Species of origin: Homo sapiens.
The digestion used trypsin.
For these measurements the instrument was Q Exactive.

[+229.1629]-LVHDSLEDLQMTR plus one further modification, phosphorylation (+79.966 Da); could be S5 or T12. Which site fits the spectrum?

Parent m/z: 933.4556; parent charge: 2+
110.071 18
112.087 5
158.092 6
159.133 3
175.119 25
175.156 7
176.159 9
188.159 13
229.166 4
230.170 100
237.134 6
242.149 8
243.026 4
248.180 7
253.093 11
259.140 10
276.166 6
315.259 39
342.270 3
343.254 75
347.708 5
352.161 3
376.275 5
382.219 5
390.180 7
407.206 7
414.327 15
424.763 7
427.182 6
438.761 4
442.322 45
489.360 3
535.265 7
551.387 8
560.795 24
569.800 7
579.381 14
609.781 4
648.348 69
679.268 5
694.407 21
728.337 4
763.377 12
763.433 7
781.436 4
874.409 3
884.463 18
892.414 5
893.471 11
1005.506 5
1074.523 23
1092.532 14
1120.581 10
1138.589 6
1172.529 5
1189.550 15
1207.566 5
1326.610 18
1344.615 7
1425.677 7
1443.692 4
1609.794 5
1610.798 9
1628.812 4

It is on S5, making the peptide [+229.1629]-LVHDS[+79.9663]LEDLQMTR. There is a fit between y3 at 407.206, y5 at 648.348 and y6 at 763.377 and S5, and none between y3 at 407.206, y5 at 648.348 and y6 at 763.377 and T12.

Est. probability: 99%
Labelled peaks:
cleaved tag	230.17
b1	343.25
y5	648.35
b2	442.32
a1	315.26
y1	175.12
b8-H3PO4++	560.80
y9-H3PO4	1074.52
b4	694.41
y11-H3PO4	1326.61
precursor-H3PO4++	884.46
H immonium	110.07
y10-H3PO4	1189.55
a2	414.33
b3	579.38
y6	763.38
int HD	253.09
b8-H3PO4	1120.58
y2-NH3	259.14
int LQ	242.15
a3	551.39
y3	407.21
b5-H3PO4	763.43
y12-H3PO4	1425.68
y4	535.27
y3-NH3	390.18
y1-NH3	158.09
y2	276.17
int VH	237.13
R-NH3 immonium	112.09
y8	1005.51
y7	892.41
b8++	609.78
b6-H3PO4++	438.76
y7-H2O	874.41
int VHD	352.16